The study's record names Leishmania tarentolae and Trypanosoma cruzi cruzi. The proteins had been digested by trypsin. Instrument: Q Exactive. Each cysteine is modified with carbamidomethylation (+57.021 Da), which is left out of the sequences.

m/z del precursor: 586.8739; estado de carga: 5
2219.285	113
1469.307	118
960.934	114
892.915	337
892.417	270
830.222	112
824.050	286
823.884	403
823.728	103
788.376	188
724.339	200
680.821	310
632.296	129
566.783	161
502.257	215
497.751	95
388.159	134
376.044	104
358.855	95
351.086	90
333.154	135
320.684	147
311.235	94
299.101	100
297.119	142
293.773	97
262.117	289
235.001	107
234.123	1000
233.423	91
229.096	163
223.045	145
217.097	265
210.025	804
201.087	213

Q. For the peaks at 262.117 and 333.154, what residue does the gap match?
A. Between the peaks lies a gap of 71.037, matching alanine (A), for which the residue mass is 71.037.

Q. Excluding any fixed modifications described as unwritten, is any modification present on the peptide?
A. Modifications to report: none.

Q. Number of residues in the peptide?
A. Residues: 26.

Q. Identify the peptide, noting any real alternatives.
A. NFAEGGAISYHHAQSPMEYAEATHRR, very strong, 99%

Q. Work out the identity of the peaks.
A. 320.684 -> y5++, 502.257 -> y8++, 566.783 -> y9++, 632.296 -> y10++, 680.821 -> y11++, 724.339 -> y12++, 788.376 -> y13++, 823.884 -> y14++, 892.417 -> y15++, 960.934 -> y16++, 823.728 -> y22+++, 262.117 -> b2, 333.154 -> b3, 234.123 -> a2, 201.087 -> int(AE), 388.159 -> int(SYH), 892.915 -> y15++ iso1

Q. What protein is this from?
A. Uncharacterized protein (C3747_136g108, A0A2V2W9E3, Trypanosoma cruzi), residues 106 to 131; the same sequence is also encoded elsewhere (other genes: 3).

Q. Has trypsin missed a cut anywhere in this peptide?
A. Uncut after R25; total 1.

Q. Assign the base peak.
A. The ion observed at m/z 234.123 is a2. It represents the first 2 residues (NF), charge 1+, minus CO.